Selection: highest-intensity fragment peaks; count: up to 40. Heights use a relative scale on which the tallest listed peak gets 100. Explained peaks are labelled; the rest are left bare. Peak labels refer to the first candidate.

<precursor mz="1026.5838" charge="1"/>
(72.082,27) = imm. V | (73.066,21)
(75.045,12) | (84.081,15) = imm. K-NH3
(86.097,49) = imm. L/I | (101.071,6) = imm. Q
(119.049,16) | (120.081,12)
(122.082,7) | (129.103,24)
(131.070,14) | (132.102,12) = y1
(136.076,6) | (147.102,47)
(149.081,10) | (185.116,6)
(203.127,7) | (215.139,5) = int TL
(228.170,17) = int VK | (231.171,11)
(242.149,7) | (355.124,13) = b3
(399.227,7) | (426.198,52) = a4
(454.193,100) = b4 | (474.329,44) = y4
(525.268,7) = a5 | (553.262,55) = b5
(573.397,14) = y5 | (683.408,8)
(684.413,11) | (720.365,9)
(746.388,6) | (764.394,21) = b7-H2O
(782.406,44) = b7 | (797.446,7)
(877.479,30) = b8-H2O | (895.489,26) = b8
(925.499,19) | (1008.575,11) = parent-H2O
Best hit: [Gln->pyro-Glu]-QENVVKTLL
Confidence: 99%
Alternative assignments: nothing close
Calculated mass: 1025.5757 Da | Mass error: +0.8 ppm | Explained intensity: 67% | Bonds covered: 5 of 8 | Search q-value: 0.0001 | Protein: G1/S-specific cyclin-E1 (CCNE1, P24864) | Species: Homo sapiens | Measured neutral mass: 1025.577 Da | Stretches of unproven order: Q1-N3, K6-T7

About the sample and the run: Organism: Homo sapiens. Experimental condition: strain: HMy2.C1R transfected with HLA-B*40:02; material: B lymphoblastoid cells; extract: HLA class I-bound peptides (W6/32 immunoaffinity, acid elution). No enzymatic digestion preceded the measurement of these peptides. Spectra were acquired by HCD fragmentation; the instrument was Q Exactive.